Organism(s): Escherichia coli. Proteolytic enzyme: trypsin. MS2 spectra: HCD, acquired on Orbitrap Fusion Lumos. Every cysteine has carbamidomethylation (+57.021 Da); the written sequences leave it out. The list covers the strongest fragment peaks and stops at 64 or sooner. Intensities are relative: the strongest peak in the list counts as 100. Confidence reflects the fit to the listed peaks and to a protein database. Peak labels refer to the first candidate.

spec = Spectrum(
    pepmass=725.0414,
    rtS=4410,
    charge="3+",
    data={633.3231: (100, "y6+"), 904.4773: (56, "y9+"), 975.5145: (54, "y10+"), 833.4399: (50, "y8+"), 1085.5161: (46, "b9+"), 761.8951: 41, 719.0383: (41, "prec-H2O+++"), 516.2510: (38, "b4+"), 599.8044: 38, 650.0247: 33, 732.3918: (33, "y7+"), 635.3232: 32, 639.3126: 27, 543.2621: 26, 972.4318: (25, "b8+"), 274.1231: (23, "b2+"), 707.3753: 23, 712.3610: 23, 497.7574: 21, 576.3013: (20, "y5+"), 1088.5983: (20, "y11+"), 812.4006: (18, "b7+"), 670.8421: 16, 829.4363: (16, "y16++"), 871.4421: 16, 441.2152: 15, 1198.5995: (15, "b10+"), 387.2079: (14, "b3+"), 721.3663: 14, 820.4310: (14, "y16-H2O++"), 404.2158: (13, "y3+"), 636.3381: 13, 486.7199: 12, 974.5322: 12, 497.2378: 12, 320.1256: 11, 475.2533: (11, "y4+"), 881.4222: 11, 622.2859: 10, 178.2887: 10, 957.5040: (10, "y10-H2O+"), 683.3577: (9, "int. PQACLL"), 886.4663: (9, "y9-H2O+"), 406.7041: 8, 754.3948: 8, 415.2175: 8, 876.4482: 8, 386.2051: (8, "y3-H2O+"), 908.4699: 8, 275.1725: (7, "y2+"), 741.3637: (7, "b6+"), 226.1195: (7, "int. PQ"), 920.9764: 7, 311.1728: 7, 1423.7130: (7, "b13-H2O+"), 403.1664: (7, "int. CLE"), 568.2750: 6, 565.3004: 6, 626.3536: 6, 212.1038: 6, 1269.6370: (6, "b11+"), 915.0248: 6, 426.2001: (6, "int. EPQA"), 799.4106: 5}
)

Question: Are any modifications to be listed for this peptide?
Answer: No modification to report.

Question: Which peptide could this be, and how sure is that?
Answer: ICLEPQACLLAATVGTAEQK [firm]